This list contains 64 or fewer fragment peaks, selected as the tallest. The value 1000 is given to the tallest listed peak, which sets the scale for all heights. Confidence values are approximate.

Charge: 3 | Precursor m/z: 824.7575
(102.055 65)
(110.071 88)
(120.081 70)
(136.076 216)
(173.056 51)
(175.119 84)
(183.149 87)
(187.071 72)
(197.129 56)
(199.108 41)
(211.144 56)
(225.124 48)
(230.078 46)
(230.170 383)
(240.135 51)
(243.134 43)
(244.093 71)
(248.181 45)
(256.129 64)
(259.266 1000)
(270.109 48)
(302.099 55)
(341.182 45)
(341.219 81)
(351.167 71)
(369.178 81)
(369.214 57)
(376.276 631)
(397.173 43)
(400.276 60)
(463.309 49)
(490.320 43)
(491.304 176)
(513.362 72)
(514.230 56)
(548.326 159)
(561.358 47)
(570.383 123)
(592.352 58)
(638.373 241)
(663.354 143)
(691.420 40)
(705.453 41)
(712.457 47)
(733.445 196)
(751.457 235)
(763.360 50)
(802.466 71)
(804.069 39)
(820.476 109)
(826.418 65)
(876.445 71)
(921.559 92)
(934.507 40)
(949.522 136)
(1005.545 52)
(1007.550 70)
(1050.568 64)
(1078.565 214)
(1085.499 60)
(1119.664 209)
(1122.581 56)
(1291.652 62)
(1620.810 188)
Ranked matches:
- [+229.1629]-GILGYSEEPLVSGDYN[+0.9840]GN[+0.9840]K[+229.1629] (0.99)
Mods: a TMT 6/10/11-plex tag on the N-terminus, deamidation on N16, deamidation on N18 and a TMT 6/10/11-plex tag on K19
Formula: C104[13C]8H172N22[15N]2O38
Intensity explained: 42%
Measured neutral mass: 2471.251 Da
Peak annotations: E immonium = 102.055, Y immonium = 136.076, whole tag = 230.170, y1 = 376.276, b2 = 400.276, y2 = 491.304, b3 = 513.362, y3 = 548.326, b4 = 570.383, y4 = 663.354, a5 = 705.453, b5 = 733.445, b6-H2O = 802.466, b6 = 820.476, y5 = 826.418, b7 = 949.522, a8 = 1050.568, b8 = 1078.565, y8 = 1085.499

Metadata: The material is from Bacillus subtilis PY79. Sample details: strain: PY79; material: mature spores; extract: high pH reversed-phase peptide fraction; fraction: 1. Digestion was done with trypsin. Instrument | Orbitrap Fusion.